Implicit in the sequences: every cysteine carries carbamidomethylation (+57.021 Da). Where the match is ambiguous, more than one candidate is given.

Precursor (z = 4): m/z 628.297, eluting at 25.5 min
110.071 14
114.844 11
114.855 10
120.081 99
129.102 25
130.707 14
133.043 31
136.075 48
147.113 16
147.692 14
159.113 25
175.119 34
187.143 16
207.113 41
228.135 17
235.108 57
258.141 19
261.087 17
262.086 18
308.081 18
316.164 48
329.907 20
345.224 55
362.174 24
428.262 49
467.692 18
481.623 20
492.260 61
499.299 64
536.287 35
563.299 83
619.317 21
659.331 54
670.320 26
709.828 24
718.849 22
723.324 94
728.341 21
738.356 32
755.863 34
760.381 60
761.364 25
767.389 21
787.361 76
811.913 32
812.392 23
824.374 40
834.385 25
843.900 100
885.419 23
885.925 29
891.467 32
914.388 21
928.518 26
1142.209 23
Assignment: FSVVSDKNHM(ox)HFGAITCAM(ox)GIR
Probability: 90%
PTMs: oxidation on M10 and oxidation on M19
Theoretical neutral mass: 2509.1665 Da
Matched intensity: 59%
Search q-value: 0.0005
Taxon: Homo sapiens
Order not shown by the fragments: F1-S2, V3-A14, G20-I21
Fragment annotation: Imm-H (110.071), Imm-F (120.081), Imm-C(cam) (133.043), y1 (175.119), a2 (207.113), b2 (235.108), TC internal (262.086), b3-H2O (316.164), y3 (345.224), y4-CH4SO (428.262), y4 (492.260), y5-CH4SO (499.299), y5 (563.299), y6-CH4SO (659.331), y6 (723.324), y7-CH4SO (760.381), b14^2 (787.361), y7 (824.374), b15^2 (843.900), b16-H2O^2 (885.419), b16-NH3^2 (885.925)

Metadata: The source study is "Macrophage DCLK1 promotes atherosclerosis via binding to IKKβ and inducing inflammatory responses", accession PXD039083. Source organism: Homo sapiens. Recorded for this sample: strain: HEK293T; material: cell lysate immunoprecipitate; genotype: Flag-DCLK1 overexpression; extract: co-immunoprecipitation. Enzymatic digestion was performed using trypsin. Instrument and fragmentation method: Q Exactive Plus, HCD.